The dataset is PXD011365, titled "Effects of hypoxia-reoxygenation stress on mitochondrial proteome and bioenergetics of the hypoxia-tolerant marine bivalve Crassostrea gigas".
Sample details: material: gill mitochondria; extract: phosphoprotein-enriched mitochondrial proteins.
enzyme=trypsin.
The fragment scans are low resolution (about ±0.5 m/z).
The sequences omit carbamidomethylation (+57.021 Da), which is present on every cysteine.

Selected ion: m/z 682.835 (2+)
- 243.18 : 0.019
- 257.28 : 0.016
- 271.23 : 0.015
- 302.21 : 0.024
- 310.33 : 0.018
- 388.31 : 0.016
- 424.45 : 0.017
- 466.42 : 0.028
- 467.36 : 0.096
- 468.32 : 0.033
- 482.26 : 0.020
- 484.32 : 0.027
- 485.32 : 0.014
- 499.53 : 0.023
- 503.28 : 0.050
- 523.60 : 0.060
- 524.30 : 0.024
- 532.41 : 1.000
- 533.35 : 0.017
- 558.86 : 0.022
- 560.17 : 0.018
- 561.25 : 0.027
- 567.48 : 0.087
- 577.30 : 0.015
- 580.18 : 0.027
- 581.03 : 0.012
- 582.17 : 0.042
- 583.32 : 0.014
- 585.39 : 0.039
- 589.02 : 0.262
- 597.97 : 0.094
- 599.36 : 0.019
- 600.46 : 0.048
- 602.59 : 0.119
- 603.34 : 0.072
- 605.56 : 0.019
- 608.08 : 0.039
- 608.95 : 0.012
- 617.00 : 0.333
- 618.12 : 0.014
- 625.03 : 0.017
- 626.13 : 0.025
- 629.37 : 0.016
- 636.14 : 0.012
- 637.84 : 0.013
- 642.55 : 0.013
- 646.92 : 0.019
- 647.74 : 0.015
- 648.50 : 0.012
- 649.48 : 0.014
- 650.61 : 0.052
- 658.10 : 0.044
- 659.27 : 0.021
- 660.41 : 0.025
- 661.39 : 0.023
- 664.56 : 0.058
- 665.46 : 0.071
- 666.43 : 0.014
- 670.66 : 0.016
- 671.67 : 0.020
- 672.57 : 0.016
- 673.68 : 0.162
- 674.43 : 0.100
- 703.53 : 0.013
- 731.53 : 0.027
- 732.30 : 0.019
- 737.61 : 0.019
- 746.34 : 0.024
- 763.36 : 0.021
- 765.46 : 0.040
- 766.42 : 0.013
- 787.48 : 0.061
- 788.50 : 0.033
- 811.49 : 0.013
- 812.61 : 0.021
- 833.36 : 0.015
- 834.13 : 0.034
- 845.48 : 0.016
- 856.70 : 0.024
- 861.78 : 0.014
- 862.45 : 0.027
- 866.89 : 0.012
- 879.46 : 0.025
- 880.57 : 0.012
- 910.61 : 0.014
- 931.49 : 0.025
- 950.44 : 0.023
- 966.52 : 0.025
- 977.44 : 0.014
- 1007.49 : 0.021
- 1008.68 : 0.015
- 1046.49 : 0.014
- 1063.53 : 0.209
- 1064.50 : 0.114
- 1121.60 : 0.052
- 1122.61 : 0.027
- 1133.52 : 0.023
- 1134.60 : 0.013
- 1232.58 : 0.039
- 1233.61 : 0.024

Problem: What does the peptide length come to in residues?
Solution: The peptide has 12 residues.

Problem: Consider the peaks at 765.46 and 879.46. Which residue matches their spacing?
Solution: gap=114.00; residue=asparagine (N); residue mass=114.04

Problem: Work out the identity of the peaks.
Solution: y4 at 503.28, y5 +V at 602.59, y6 +Y at 765.46, y7 +N at 879.46, y8 +S at 966.52, y9 +P at 1063.53, y9++ at 532.41, y10++ +L at 589.02, b3 +GML at 302.21, b6 +PSN at 600.46, b7 +Y at 763.36, b10 +VDR at 1133.52, b10++ at 567.48, b11 +V at 1232.58, b11++ at 617.00, y5-NH3 at 585.39, b6-H2O at 582.17, b7-NH3 at 746.34, prec-H2O++ at 673.68, y6 isotope at 766.42, y7 isotope at 880.57, y9 isotope at 1064.50, b10 isotope at 1134.60, b11 isotope at 1233.61

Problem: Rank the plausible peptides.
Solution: GMLPSNYVDRVN (firm, 99%)